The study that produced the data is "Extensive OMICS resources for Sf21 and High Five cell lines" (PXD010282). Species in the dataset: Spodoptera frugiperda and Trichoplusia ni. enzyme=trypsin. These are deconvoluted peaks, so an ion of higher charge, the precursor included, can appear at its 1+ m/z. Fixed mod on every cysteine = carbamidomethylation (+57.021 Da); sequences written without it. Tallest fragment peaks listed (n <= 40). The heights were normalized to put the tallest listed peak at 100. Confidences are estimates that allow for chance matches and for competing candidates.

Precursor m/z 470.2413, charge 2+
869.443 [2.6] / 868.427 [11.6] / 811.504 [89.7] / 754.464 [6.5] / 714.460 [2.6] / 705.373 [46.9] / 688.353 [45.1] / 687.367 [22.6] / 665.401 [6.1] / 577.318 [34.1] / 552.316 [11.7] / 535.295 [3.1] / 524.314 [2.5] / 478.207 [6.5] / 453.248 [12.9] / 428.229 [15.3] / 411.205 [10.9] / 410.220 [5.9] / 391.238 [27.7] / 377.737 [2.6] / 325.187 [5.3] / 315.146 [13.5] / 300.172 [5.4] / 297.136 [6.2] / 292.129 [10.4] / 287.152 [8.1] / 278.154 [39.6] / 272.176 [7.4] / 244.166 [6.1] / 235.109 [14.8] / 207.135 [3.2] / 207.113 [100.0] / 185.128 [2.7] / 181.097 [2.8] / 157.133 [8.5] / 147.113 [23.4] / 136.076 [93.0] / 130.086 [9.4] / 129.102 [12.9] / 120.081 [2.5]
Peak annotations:
- 147.113: y1
- 278.154: y2
- 391.238: y3
- 577.318: y4
- 705.373: y5
- 235.109: b2
- 129.102: y1-H2O
- 130.086: y1-NH3
- 688.353: y5-NH3
- 207.113: a2
- 272.176: internal-WI-CO
- 287.152: internal-QW-CO
- 292.129: internal-YQ
- 300.172: internal-WI
- 315.146: internal-QW
- 428.229: internal-QWI
- 478.207: internal-YQW
- 136.076: immonium Y
Possible peptides:
* AYQWIMK, probability 99%
Chemical formula: C45H66N10O10S
Precursor error: -0.4 ppm
Bond coverage: 5 of 6
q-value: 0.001
Stretches of unproven order: A1-Y2